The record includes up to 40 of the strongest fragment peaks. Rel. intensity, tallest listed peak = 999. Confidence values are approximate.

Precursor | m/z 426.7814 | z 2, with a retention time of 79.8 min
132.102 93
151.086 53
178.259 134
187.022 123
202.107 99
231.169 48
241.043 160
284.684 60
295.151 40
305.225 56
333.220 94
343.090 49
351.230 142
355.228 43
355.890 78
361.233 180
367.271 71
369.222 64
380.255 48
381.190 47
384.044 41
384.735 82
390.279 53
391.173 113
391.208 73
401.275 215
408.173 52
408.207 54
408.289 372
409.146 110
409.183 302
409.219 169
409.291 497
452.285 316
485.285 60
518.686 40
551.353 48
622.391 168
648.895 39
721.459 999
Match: LPAGIVAVL (0.35); alternatively PLQLLGVL (0.25); alternatively PLLQGLVL (0.20); alternatively PLLGAGLVL (0.15)
Marked peaks (top candidate): {"721.459": "b8", "452.285": "b5", "401.275": "y4", "622.391": "b7", "132.102": "y1", "551.353": "b6", "231.169": "y2"}

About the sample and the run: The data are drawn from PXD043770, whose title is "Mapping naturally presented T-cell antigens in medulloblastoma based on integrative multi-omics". Taxonomy: Homo sapiens. Sample conditions: material: brain tumor tissue; clinical group: medulloblastoma; extract: HLA class I immunoprecipitation (W6/32). Keep in mind that nobody digested this sample with a protease before measuring it. These are CID spectra acquired on Orbitrap Fusion Lumos.